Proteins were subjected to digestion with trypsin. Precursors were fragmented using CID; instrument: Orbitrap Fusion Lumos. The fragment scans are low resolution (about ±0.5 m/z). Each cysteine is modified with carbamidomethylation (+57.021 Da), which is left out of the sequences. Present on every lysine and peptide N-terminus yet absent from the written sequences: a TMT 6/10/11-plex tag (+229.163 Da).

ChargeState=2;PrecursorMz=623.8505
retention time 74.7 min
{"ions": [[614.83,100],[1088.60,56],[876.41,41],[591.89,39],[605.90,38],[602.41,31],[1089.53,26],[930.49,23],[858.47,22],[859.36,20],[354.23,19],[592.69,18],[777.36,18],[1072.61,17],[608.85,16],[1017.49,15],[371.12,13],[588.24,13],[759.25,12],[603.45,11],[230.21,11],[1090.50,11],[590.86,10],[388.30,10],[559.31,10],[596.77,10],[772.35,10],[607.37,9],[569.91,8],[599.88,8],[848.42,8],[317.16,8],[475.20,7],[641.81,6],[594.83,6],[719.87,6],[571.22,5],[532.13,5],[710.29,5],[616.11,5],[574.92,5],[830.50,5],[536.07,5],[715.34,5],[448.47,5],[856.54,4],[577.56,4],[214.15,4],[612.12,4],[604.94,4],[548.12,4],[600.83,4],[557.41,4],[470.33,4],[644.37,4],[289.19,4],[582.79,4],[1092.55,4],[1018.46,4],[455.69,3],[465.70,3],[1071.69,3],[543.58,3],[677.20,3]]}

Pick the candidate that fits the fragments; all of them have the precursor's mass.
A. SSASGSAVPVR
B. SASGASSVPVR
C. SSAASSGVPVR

Answer: B (SASGASSVPVR).

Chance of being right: 0.99
Fragment matches:
* 371.12 = y3+
* 470.33 = y4+
* 557.41 = y5+
* 644.37 = y6+
* 715.34 = y7+
* 772.35 = y8+
* 930.49 = y10+
* 465.70 = y10++
* 317.16 = b1+
* 388.30 = b2+
* 475.20 = b3+
* 532.13 = b4+
* 777.36 = b7+
* 876.41 = b8+
* 1072.61 = b10+
* 354.23 = y3-NH3+
* 759.25 = b7-H2O+
* 858.47 = b8-H2O+
* 289.19 = a1+
* 848.42 = a8+
* 614.83 = precursor-H2O++